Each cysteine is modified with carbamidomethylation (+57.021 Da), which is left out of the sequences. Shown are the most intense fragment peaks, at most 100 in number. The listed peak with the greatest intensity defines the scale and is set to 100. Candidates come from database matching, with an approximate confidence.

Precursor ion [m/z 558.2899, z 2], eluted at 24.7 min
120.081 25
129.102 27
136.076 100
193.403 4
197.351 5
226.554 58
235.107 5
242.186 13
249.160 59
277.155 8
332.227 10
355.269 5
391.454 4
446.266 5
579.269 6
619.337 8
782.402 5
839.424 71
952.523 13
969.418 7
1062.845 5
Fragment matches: 136.08 -> imm Y; 839.42 -> y8+; 249.16 -> a2+; 129.10 -> y1-H2O+; 952.52 -> y9+; 332.23 -> y3+; 277.16 -> b2+; 619.34 -> y6+; 782.40 -> y7+
Proposed sequence: YLGYDATGKK, very high
Molecular formula: C51H78N12O16
Calculated monoisotopic mass: 1114.5659 Da
Intensity explained: 68%
Backbone bonds with an ion: 5 of 9
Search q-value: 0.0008
Measured neutral mass: 1114.565 Da
Specificity: one end was not made by the enzyme
Residues the ladder does not order: D5-T7, G8-K10

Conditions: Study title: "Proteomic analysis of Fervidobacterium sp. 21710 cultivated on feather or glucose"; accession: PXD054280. Sample details: organism: Fervidobacterium sp; strain: DSM 21710; genome: CP126500. Digestion of the proteins employed trypsin. Tandem mass spectra were obtained on Orbitrap Exploris 480.